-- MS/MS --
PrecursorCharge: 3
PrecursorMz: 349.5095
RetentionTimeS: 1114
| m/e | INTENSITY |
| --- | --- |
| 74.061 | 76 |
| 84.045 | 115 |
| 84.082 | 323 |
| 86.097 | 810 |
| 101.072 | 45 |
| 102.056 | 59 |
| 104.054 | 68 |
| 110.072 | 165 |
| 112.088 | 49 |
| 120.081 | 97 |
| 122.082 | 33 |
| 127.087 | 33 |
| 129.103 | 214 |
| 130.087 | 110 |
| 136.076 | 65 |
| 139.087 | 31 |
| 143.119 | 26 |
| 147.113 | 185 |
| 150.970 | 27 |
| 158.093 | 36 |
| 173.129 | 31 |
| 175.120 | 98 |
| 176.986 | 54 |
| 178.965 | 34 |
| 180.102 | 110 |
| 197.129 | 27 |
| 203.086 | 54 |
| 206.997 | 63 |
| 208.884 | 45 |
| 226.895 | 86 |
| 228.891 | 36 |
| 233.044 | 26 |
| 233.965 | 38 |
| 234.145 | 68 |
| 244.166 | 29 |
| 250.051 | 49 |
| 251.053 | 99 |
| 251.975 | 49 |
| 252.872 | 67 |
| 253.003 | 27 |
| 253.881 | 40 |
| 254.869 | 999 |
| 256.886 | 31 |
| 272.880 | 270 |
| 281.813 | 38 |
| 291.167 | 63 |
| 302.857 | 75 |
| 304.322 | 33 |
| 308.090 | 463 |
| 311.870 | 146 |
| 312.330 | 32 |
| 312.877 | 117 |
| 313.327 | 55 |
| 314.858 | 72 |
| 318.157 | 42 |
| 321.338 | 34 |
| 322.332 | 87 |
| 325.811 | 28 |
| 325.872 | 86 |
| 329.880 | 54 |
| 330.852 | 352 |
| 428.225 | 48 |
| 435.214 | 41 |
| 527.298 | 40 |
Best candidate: IMM[Oxidation]QVHGSK (confidence 0.85); alternatively IM[Oxidation]MQVHGSK (confidence 0.15)
Molecular formula: C43H75N13O13S2 | Precursor error: +1.7 ppm | Matched intensity: 34% | Cleavages seen: 5 of 8 | Observed mass: 1045.507 Da | Order taken from the database: I1-Q4
Peak identities under the best match:
  74.061 y1(2+)
  84.045 imm Q-17
  84.082 imm K-17
  86.097 imm L/I
  101.072 imm Q
  104.054 imm M
  110.072 imm H
  129.103 y1-18
  130.087 y1-17
  147.113 y1
  234.145 y2
  291.167 y3
  428.225 y4
  527.298 y5

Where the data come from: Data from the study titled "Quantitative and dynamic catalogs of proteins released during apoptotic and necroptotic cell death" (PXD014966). The sample analysed here came from Homo sapiens. The digestion used trypsin. Method used for fragmentation: HCD.